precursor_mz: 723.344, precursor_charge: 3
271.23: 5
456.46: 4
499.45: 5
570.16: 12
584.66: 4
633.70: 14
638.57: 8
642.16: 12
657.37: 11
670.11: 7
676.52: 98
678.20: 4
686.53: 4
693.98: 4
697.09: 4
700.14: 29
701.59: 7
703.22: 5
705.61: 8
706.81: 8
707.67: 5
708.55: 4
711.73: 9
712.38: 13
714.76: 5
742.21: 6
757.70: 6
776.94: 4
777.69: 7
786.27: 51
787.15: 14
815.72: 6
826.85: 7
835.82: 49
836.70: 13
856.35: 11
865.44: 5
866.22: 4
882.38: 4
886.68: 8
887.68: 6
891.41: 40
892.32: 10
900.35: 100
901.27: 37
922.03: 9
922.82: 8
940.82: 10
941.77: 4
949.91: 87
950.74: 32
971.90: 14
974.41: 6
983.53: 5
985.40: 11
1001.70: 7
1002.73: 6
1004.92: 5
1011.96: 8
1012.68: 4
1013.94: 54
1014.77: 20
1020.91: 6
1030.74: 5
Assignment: AAGAVEVGTHHHDAESFTFGK (confident)
Mods: none; Chemical formula: C95H138N28O31; Intensity explained: 42%; Bonds covered: 11 of 20; Neutral mass: 2167.010 Da
Labelled peaks:
ion	m/z
b4	271.23
y10^2	570.16
y11^2	638.57
b13^2	642.16
y18^3	657.37
y6	686.53
y12^2	706.81
y14^2	786.27
y15^2	835.82
y16^2	900.35
y17^2	949.91
y18^2	985.40
y19^2	1013.94

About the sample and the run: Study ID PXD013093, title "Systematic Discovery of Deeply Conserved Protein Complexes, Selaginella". The sample comes from Selaginella moellendorffii. Experimental condition: run type: fraction series; material: green tissue; extract: native protein extract, size exclusion chromatography; fraction: SEC fraction 20. Digested with trypsin. Instrument for these spectra: Orbitrap Fusion Lumos. Fragment masses are of low resolution, good to about 0.5 m/z.